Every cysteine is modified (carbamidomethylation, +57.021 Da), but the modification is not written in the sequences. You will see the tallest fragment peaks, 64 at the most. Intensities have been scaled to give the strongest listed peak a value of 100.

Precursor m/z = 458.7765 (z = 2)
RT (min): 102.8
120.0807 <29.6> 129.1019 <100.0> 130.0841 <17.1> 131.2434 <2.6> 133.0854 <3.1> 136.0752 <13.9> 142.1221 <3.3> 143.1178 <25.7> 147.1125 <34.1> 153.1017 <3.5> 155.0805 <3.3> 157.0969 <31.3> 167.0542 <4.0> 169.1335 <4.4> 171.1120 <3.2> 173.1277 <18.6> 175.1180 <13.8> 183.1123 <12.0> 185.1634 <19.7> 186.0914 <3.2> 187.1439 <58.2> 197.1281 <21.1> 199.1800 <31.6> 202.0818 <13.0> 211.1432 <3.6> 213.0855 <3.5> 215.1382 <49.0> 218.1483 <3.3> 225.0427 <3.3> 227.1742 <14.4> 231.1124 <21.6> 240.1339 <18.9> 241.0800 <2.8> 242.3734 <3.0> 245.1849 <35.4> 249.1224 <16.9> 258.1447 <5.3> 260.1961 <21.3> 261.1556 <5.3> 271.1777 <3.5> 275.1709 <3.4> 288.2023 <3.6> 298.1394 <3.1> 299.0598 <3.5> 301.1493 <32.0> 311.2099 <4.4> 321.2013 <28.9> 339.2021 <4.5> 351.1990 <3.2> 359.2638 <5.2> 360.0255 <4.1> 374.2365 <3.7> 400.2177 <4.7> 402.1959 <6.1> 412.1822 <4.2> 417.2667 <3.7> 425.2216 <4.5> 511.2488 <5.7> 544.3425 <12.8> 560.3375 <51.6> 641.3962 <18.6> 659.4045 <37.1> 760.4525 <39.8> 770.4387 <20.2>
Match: [Carbamyl]-LTVSNVLK
Est. probability: 0.85
Mods: carbamylation on the N-terminus | Chemical formula: C40H73N11O13 | Precursor mass error: -0.5 ppm | Intensity explained: 49% | Backbone bonds with an ion: 6 of 7 | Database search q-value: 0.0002 | Protein: Transferrin receptor protein 1 (TFRC, P02786) | Taxon: Homo sapiens | Residues whose order the peaks leave open: S4-N5
Fragment ions:
147.1125: y1
260.1961: y2
359.2638: y3
560.3375: y5
659.4045: y6
760.4525: y7
157.0969: b1
258.1447: b2
770.4387: b7
130.0841: y1-NH3
641.3962: y6-H2O
321.2013: y6-H2O²⁺
240.1339: b2-H2O
339.2021: b3-H2O
129.1019: a1
202.0818: internal-SN
301.1493: internal-VSN
400.2177: internal-VSNV
402.1959: internal-TVSN

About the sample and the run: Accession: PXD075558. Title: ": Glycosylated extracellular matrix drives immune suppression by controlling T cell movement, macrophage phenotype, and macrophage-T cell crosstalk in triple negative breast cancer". Derived from Homo sapiens. The protein sample was treated with trypsin for digestion. Source instrument: Q Exactive.